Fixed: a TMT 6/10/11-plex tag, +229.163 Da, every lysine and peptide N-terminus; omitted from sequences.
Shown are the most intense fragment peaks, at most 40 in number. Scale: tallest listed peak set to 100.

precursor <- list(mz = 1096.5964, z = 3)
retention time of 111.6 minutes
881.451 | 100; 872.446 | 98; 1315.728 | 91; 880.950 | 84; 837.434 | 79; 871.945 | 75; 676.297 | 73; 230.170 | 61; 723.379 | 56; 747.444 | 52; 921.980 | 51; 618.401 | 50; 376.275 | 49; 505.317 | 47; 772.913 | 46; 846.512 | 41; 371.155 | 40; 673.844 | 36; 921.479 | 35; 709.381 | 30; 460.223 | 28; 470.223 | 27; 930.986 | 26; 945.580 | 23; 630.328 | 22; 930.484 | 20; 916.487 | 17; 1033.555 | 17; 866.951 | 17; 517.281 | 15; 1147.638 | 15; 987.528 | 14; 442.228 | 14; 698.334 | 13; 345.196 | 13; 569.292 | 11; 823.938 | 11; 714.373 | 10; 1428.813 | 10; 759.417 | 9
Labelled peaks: y1 +K = 376.275; y2 +E = 505.317; y3 +I = 618.401; y4 +E = 747.444; y5 +V = 846.512; y6 +V = 945.580; y8 +SD = 1147.638; y10 +PA = 1315.728; y11 +I = 1428.813; b1 +D = 345.196; b2 +D = 460.223; b4 +TD = 676.297; b5 +K = 1033.555; b5(2+) = 517.281; b7(2+) +PE = 630.328; b8(2+) +S = 673.844; b9(2+) +V = 723.379; b10(2+) +V = 772.913; b11(2+) +E = 837.434; b12(2+) +S = 880.950; b13(2+) +V = 930.484; b9-18(2+) = 714.373; b12-18(2+) = 871.945; b13-18(2+) = 921.479; int. PASD = 371.155; int. PASDV = 470.223; int. PASDVV = 569.292; whole tag = 230.170; b12-18(2+) isotope = 872.446; b12(2+) isotope = 881.451; b13-18(2+) isotope = 921.980; b13(2+) isotope = 930.986
Proposed peptide: DDTDKPESVVESVIPASDVVEIEK, probability 99%
Chemical formula: C135[13C]12H242N29[15N]3O51
Calculated mass: 3286.7640 Da
Precursor mass error: +1.0 ppm
From protein: Microtubule-associated protein futsch (futsch, Q9W596)
Position in protein: 1829-1852
Precursor neutral mass: 3286.767 Da

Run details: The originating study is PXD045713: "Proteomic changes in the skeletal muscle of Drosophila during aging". The biological source of the sample is Drosophila melanogaster. Sample details: run type: fraction series; strain: w1118; material: thorax (skeletal muscle), male; mixed conditions: age 1 week and 8 weeks; fraction: 1. The digestion used trypsin. Setup: Orbitrap Fusion, HCD.